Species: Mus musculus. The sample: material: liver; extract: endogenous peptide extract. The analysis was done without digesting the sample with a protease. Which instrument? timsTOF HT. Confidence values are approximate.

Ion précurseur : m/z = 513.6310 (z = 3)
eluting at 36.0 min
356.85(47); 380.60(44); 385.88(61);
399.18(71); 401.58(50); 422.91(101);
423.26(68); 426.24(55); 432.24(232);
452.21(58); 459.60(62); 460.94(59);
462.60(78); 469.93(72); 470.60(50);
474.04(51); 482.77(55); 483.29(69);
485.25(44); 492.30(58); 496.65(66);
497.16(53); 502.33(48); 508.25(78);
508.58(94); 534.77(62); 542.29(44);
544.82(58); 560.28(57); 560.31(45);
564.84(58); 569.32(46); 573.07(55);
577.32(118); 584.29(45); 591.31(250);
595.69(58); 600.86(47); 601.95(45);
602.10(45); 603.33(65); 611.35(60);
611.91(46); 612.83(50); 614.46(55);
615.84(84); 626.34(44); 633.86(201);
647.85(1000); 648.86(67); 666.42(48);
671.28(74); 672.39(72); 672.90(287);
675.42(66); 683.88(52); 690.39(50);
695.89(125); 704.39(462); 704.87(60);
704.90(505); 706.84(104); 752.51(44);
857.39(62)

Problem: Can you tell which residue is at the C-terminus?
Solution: Leucine or isoleucine, i.e. L/I.

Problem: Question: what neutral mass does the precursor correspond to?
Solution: (m/z − 1.00728) × 3 = 1537.871 Da.

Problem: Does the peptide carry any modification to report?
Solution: Yes, it is modified: acetylation on the N-terminus and oxidation on M1.

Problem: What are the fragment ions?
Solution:
492.30	precursor-CH4SO+++
534.77	b8++
591.31	b9++
647.85	b10++
666.42	y11-H2O++
671.28	b5
675.42	y11++
695.89	b11-NH3++
704.39	b11++
704.90	b11++ 13C

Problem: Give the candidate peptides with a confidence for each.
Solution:
#1 (+42.01)-M(+15.99)EHSKQIRILLL (prob. 0.98)

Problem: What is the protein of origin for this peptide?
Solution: Glycogen debranching enzyme (Agl, F8VPN4), residues 1 to 12.